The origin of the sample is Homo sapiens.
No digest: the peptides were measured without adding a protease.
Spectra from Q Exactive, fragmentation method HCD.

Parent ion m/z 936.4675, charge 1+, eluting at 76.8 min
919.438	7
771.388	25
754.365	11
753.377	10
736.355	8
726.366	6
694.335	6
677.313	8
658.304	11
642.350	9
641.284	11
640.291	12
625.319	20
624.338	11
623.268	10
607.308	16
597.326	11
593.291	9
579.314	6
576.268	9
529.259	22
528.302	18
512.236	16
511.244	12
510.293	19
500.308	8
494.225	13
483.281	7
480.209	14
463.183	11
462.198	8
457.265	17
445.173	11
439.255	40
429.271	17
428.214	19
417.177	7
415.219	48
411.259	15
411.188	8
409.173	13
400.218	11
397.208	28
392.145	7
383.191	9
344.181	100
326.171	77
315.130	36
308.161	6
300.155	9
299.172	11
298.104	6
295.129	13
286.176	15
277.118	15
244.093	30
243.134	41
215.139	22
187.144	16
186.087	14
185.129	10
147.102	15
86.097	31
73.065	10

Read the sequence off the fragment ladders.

A neutral mass of 935.460 Da follows from the precursor at m/z 936.4675 with charge 1+.

Here is the y series, read from the C-terminus and starting from water plus a proton (19.018):
y2 295.129: +276.111 = a mass that would fit E + F
y3 409.173: +114.044 = N
y4 480.209: +71.036 = A
y5 593.291: +113.082 = L/I
y6 694.335: +101.044 = T
Last y -> MH+ (whole peptide): 242.13 = a mass that would fit E + L/I, or K + N

The b ions, taken from the N-terminus, build up from a proton (1.007):
b2 243.134: +242.127 = a mass that would fit E + L/I, or K + N
b3 344.181: +101.047 = T
b4 457.265: +113.084 = L/I
b5 528.302: +71.037 = A
b6 642.350: +114.048 = N
b7 771.388: +129.038 = E
MH+ minus water minus the last b ion: 147.07 = F

From these steps alone: <242.127>TLANEF. L = Leu or Ile.

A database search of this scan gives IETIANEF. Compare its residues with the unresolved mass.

IE accounts for the 242.127 gap (calc. 242.127).
Whole peptide: calculated 935.460 Da, measured 935.460.

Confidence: almost certain, 99%
Interpreted peaks:
295.129: y2
409.173: y3
480.209: y4
593.291: y5
694.335: y6
243.134: b2
344.181: b3
457.265: b4
528.302: b5
642.350: b6
771.388: b7
277.118: y2-18
462.198: y4-18
463.183: y4-17
576.268: y5-17
677.313: y6-17
439.255: b4-18
510.293: b5-18
624.338: b6-18
625.319: b6-17
753.377: b7-18
754.365: b7-17
215.139: a2
429.271: a4
500.308: a5
919.438: precursor-17
185.129: int. IA
186.087: int. AN
244.093: int. NE
286.176: int. TIA
299.172: int. IAN
315.130: int. ANE
400.218: int. TIAN
415.219: int. ETIA
428.214: int. IANE
86.097: imm(L/I)